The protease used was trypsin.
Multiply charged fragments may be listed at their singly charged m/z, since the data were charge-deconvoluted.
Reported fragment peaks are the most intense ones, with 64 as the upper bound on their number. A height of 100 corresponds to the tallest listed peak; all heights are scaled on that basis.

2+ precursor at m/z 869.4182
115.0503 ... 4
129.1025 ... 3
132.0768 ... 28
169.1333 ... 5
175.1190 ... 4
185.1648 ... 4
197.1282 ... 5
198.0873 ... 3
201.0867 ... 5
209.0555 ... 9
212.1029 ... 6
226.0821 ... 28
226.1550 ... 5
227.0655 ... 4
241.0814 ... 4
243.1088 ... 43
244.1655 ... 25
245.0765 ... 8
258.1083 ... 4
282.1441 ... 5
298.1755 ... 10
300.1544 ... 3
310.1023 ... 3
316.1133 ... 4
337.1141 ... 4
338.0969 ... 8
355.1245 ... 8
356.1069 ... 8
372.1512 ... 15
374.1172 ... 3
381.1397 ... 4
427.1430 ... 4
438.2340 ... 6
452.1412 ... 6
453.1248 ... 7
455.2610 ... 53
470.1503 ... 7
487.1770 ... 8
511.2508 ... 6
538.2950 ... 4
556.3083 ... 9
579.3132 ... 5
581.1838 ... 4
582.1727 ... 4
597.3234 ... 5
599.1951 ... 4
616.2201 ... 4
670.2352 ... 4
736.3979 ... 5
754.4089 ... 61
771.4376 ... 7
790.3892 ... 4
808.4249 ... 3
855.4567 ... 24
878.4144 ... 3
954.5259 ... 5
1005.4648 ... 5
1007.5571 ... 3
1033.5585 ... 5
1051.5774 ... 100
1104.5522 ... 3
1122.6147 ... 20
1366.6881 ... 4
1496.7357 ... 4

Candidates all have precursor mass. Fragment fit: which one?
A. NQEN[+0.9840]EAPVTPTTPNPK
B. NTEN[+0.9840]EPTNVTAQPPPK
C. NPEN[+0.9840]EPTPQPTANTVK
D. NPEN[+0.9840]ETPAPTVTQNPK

Answer: A, NQEN[+0.9840]EAPVTPTTPNPK.

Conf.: confident, 99%
Labelled peaks:
y1-H2O 129.1025
int PV-CO 169.1333
int PV 197.1282
int EA 201.0867
int PN 212.1029
b2-NH3 226.0821
y2-H2O 226.1550
int EN[+0.9840]-H2O 227.0655
b2 243.1088
y2 244.1655
int EN[+0.9840] 245.0765
int QE 258.1083
int TPT-H2O 282.1441
int PVT 298.1755
int TPT 300.1544
int N[+0.9840]EA 316.1133
b3-NH3 355.1245
int EN[+0.9840]E-H2O 356.1069
b3 372.1512
int EN[+0.9840]E 374.1172
y4-NH3 438.2340
y4 455.2610
b4-NH3 470.1503
b4 487.1770
int PTTPN 511.2508
y5-H2O 538.2950
y5 556.3083
int PVTPTT 597.3234
b5-NH3 599.1951
b5 616.2201
b6-NH3 670.2352
y7-H2O 736.3979
y7 754.4089
y8 855.4567
y9 954.5259
y10-H2O 1033.5585
y10 1051.5774
y11 1122.6147
y13 1366.6881